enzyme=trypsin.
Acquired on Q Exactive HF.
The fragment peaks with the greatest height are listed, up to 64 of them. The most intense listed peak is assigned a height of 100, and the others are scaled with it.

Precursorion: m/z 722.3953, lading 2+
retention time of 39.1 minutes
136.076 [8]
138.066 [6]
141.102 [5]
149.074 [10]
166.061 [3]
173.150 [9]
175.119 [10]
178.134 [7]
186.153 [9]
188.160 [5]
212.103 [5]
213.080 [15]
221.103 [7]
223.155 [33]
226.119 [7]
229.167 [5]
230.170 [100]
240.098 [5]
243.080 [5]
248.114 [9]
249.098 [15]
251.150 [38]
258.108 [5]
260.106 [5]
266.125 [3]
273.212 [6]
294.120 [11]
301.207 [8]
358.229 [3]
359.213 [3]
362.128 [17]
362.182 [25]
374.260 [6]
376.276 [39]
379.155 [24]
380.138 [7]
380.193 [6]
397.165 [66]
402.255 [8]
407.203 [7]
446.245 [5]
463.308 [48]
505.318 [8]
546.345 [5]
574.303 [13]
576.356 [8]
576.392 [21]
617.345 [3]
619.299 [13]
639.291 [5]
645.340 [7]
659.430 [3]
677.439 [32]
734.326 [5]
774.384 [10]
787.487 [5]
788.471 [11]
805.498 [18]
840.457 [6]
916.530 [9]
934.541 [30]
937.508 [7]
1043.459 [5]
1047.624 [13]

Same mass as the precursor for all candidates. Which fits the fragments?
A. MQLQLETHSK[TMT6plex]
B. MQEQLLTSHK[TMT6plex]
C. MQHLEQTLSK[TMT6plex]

C - MQHLEQTLSK[TMT6plex]. For the b and y ions, the match counts are 3 for A, 2 for B and 10 for C.

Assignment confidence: firm
Explained peaks: cleaved tag (230.17); b2-NH3 (243.08); b2 (260.11); internal HLE-H2O (362.18); y1 (376.28); b3-H2O (379.16); b3-NH3 (380.14); internal HLE (380.19); b3 (397.17); y2 (463.31); y3 (576.39); b5 (639.29); y4-H2O (659.43); y4 (677.44); y5-H2O (787.49); y5-NH3 (788.47); y5 (805.50); y6-H2O (916.53); y6 (934.54); y7 (1047.62)